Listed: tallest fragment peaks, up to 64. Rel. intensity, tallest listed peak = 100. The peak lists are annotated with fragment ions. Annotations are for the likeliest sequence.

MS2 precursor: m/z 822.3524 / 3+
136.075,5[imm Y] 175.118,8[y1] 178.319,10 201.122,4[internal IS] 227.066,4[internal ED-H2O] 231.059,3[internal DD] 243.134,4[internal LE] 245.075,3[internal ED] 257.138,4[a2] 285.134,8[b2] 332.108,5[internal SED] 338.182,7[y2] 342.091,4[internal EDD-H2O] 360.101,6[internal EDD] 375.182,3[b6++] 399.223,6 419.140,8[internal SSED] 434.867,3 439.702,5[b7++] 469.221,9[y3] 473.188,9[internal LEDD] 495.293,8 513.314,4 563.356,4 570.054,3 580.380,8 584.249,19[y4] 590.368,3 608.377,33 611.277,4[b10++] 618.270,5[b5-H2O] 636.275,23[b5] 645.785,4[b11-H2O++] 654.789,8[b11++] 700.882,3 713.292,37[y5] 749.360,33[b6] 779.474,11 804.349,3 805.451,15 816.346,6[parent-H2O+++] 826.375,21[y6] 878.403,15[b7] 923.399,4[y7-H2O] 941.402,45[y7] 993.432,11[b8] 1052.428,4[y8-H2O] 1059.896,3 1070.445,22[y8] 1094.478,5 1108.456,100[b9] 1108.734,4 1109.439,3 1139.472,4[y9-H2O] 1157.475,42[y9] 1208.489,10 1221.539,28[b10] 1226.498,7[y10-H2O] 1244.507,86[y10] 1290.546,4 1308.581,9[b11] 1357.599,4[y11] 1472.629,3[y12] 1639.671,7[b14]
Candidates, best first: {"HFSTYLEDDISSEDIEDMYR": "99%"}
Calculated mass: 2464.0377 Da
Error: -0.9 ppm
Share of listed intensity explained: 82%
Backbone bonds with an ion: 16 of 19
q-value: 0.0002
Precursor neutral mass: 2464.035 Da
Order not fixed by the main ion series: H1-F2, S3-Y5

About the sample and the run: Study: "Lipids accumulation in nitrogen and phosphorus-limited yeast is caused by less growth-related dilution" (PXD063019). Organisms in this study: Yarrowia lipolytica and Rhodotorula toruloides. Sample details: strain: IFO0880; material: cells; method: label-free data-dependent acquisition, Orbitrap Fusion Lumos. The enzyme used for digestion was trypsin. How were the ions fragmented? By HCD.